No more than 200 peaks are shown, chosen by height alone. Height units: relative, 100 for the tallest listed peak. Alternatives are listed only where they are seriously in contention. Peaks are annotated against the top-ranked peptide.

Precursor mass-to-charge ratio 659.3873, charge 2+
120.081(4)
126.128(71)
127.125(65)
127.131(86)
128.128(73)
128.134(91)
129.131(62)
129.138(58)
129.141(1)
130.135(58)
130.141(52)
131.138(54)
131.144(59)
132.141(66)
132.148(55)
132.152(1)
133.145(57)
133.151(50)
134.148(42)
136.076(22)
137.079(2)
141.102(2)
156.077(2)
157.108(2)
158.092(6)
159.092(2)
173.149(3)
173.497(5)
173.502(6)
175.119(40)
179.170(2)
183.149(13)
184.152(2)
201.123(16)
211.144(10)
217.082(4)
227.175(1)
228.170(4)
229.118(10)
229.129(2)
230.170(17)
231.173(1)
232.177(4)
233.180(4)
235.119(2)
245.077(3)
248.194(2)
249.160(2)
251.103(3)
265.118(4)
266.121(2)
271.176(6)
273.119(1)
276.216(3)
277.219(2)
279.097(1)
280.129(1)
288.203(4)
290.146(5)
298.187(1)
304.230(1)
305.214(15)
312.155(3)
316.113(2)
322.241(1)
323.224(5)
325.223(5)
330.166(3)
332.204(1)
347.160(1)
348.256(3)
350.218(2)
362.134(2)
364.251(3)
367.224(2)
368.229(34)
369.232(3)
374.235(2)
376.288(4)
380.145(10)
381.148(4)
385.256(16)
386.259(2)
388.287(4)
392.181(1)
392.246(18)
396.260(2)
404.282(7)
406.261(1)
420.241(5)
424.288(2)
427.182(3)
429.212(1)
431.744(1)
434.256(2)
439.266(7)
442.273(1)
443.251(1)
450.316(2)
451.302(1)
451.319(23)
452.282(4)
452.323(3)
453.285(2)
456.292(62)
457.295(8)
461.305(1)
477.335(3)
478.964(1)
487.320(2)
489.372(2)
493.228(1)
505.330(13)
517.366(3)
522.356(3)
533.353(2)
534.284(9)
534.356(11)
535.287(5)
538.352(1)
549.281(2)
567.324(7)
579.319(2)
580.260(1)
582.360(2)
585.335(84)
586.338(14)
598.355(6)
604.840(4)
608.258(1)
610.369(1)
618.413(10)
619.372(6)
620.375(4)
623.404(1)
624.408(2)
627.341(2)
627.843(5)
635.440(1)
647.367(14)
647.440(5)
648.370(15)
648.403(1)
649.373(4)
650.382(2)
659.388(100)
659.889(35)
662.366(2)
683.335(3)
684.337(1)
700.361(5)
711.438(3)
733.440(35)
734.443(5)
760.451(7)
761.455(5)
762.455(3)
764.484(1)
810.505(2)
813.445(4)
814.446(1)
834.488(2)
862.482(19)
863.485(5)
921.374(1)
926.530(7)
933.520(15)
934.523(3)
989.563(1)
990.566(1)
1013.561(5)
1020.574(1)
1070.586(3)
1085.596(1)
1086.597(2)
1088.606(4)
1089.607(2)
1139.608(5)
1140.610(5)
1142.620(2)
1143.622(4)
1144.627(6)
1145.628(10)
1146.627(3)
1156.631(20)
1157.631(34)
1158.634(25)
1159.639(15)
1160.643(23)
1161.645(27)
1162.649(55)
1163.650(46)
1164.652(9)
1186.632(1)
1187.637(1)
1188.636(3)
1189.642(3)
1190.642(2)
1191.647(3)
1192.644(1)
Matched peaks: y1 175.12 | y2 288.20 | y3 385.26 | y4 456.29 | y5 585.34 | y6 700.36 | y7 813.45 | y8 926.53 | b1 392.25 | b2 505.33 | b3 618.41 | b4 733.44 | b5 862.48 | b6 933.52 | y1-H2O 157.11 | y1-NH3 158.09 | y2-NH3 271.18 | y3-NH3 368.23 | y4-NH3 439.27 | y5-H2O 567.32 | y6-NH3 683.34 | b2-H2O 487.32 | a1 364.25 | a2 477.34 | a5 834.49 | precursor^2+ 659.39 | int. PL-CO 183.15 | int. LD-CO 201.12 | int. PL 211.14 | int. DE-CO 217.08 | int. IL 227.18 | int. LD 229.12 | int. DE 245.08 | int. DEA 316.11 | whole tag 305.21 | tag reporter 126.13 | tag reporter 127.13 | tag reporter 127.13 | tag reporter 128.13 | tag reporter 128.13 | tag reporter 129.13 | tag reporter 129.14 | tag reporter 129.14 | tag reporter 130.14 | tag reporter 130.14 | tag reporter 131.14 | tag reporter 131.14 | tag reporter 132.14 | tag reporter 132.15 | tag reporter 132.15 | tag reporter 133.15 | tag reporter 133.15 | tag reporter 134.15 | int. PL-CO 13C 184.15 | y3-NH3 13C 369.23 | y3 13C 386.26 | y4 13C 457.30 | y5 13C 586.34 | precursor^2+ 13C 659.89 | y6-NH3 13C 684.34 | b4 13C 734.44 | y7 13C 814.45 | b5 13C 863.49 | b6 13C 934.52
Peptide: (tmtpro)-SILDEAPLR (99%)
Modifications: a TMTpro tag on the N-terminus | Elemental formula: C52[13C]7H101N13[15N]2O18 | Monoisotopic mass: 1316.7625 Da | Mass error: -1.8 ppm | Matched intensity: 70% | Bond coverage: 8 of 8 | Protein match: Rab GTPase-binding effector protein 2 (Rabep2, Q62835) | Species: Rattus norvegicus | Observed mass: 1316.760 Da | Order taken from the database: none

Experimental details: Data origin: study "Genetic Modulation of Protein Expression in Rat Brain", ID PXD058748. The sample was sourced from Rattus norvegicus. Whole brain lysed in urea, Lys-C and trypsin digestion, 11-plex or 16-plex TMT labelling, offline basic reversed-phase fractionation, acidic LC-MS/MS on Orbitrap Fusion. The sample: material: whole brain. Digestion enzyme: trypsin. Note that the data were acquired on Orbitrap Fusion with HCD fragmentation.